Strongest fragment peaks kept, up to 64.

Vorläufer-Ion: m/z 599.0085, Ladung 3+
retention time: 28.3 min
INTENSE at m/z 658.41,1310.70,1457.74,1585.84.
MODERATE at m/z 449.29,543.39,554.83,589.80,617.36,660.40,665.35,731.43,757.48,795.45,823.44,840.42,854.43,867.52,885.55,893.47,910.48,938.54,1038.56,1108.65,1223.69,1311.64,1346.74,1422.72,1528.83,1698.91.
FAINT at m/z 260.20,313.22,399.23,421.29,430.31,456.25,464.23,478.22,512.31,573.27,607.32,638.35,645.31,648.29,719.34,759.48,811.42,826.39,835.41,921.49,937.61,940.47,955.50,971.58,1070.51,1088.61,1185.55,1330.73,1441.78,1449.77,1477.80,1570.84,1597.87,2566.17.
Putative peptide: VVLHPNYSQVDIGLIK
Match probability: 99%
Mods: none
Chemical formula: C83H135N21O23
Calculated mass: 1794.0040 Da
Precursor mass error: -0.2 ppm
Backbone bonds with an ion: 8 of 15
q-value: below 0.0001
From protein: Haptoglobin (HP, P00738)
Location: 236-251
Species: Homo sapiens
Observed mass: 1794.004 Da
Order taken from the database: V1-H4, P5-Y7, I12-G13, I15-K16
Peaks accounted for: 658.41 is y6 | 757.48 is y7 | 823.44 is b7 | 543.39 is y5 | 1346.74 is y12 | 867.52 is y8-18 | 910.48 is b8 | 885.55 is y8 | 1422.72 is b13 | 449.29 is b4 | 665.35 is y12-17^2 | 399.23 is int DIGL | 421.29 is a4 | 260.20 is y2

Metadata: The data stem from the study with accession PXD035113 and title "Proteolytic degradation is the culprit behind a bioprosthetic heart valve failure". Taxon: Homo sapiens. Leaflet tissue homogenised in T-PER with protease inhibitors, acetone precipitation, urea, DTT/iodoacetamide, trypsin digestion, C18 ZipTip desalting; nanoUHPLC C18 (Bruker Fifteen column), timsTOF Pro DDA-PASEF, positive mode. The sample was digested using trypsin.